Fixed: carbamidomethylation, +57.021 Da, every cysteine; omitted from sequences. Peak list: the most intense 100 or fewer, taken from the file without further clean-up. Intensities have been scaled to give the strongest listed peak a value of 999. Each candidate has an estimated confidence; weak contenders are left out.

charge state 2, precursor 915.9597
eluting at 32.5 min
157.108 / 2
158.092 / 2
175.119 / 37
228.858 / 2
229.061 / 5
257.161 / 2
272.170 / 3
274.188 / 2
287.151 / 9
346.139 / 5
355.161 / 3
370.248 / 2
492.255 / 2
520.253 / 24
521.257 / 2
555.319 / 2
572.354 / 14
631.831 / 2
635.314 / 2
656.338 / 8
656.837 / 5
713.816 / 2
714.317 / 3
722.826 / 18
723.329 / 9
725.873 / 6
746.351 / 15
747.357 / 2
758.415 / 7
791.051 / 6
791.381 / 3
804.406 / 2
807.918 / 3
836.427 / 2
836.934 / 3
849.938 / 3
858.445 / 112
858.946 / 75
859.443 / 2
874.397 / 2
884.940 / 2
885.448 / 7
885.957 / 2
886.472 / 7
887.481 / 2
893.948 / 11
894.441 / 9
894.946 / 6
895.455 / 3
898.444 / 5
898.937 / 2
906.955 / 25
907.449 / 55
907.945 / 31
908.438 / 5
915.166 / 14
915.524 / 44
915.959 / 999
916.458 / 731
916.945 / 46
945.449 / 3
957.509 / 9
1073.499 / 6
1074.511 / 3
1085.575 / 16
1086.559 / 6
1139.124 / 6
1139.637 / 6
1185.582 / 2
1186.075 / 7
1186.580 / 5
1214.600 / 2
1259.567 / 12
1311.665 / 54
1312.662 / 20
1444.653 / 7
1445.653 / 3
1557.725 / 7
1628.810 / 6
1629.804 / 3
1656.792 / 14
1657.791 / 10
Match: DTFRPEQAQGENALVR [very high, 99%]
Modifications: none | Theoretical neutral mass: 1829.9020 Da | Precursor error: +1.5 ppm | Share of listed intensity explained: 91% | Backbone bonds with an ion: 12 of 15 | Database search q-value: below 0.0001 | Observed mass: 1829.905 Da
Assignments: 175.119 y1; 274.188 y2; 572.354 y5; 758.415 y7; 886.472 y8; 957.509 y9; 1085.575 y10; 1214.600 y11; 1311.665 y12; 656.338 y12++; 807.918 y14++; 858.445 y15++; 520.253 b4; 746.351 b6; 874.397 b7; 945.449 b8; 1073.499 b9; 1259.567 b11; 1444.653 b13; 722.826 b13++; 1557.725 b14; 1656.792 b15; 157.108 y1-H2O; 158.092 y1-NH3; 257.161 y2-NH3; 370.248 y3-NH3; 555.319 y5-NH3; 725.873 y13-NH3++; 849.938 y15-NH3++; 346.139 b3-H2O; 713.816 b13-H2O++; 714.317 b13-NH3++; 492.255 a4; 1628.810 a15; 906.955 precursor-H2O++; 907.449 precursor-NH3++; 915.959 precursor++; 355.161 internal PEQ; 521.257 b4 iso1; 656.837 y12++ iso1; 723.329 b13++ iso1; 747.357 b6 iso1; 858.946 y15++ iso1; 859.443 y15++ iso2; 887.481 y8 iso1; 907.945 precursor-NH3++ iso1; 916.458 precursor++ iso1; 1074.511 b9 iso1; 1312.662 y12 iso1; 1445.653 b13 iso1; 1629.804 a15 iso1; 1657.791 b15 iso1

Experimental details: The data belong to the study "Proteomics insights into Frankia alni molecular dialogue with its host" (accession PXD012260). Sampled organism(s): Frankia alni ACN14a. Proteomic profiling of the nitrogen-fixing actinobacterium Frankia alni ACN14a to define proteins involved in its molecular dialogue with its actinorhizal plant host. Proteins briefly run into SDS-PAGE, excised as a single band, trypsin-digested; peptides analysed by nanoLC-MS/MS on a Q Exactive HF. The sample: strain: ACN14a. Digestion was done with trypsin.